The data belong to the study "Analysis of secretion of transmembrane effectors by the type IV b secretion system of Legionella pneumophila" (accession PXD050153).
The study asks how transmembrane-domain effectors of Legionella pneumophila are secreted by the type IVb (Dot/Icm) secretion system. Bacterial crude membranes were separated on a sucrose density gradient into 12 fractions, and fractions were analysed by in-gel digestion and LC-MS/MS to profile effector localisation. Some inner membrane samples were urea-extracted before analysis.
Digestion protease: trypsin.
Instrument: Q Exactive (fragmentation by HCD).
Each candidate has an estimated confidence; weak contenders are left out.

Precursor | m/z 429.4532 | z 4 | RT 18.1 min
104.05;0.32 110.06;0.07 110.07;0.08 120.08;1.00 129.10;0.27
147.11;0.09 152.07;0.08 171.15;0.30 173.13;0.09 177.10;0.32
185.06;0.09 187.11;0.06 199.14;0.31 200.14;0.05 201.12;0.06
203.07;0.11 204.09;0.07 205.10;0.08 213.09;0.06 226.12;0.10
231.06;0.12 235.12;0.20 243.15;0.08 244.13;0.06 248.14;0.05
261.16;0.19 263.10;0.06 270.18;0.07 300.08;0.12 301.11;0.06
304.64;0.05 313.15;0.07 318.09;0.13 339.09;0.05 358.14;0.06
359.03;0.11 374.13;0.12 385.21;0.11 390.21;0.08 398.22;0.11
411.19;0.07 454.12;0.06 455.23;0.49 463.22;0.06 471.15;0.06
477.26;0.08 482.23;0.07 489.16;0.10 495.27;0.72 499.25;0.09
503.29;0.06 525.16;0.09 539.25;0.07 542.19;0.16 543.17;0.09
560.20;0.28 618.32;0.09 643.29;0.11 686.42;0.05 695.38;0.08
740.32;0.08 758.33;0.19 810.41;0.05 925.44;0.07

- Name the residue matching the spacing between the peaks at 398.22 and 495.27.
  The interval measures 97.05 and matches proline (P), residue mass 97.05.

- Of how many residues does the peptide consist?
  Length: 15 residues.

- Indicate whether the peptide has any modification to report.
  No reportable modification.

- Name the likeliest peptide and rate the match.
  KNPDMGFDDSIPHNK (confidence 99%)

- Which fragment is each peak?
  - 120.08: imm(F)
- 495.27: y4
- 455.23: b4
- 104.05: imm(M)
- 177.10: internal-GF-CO
- 129.10: y1-H2O
- 235.12: internal-PH
- 261.16: y2
- 318.09: internal-DDS
- 300.08: internal-DDS-H2O
- 231.06: internal-DD
- 643.29: b6
- 203.07: internal-DS
- 398.22: y3
- 226.12: b2-NH3
- 173.13: internal-SI-CO
- 147.11: y1
- 185.06: internal-DS-H2O
- 243.15: b2
- 477.26: y4-H2O
- 205.10: internal-GF
- 110.07: imm(H)
- 695.38: y6
- 925.44: y8
- 213.09: internal-PD
- 244.13: y2-NH3
- 201.12: internal-SI
- 263.10: internal-FD
- 463.22: y8++
- 810.41: y7
- 248.14: y4++

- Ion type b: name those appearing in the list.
  b2, b4 and b6.

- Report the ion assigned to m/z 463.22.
  m/z 463.22 is labelled y8++, which refers to the last 8 residues (DDSIPHNK), charge 2+.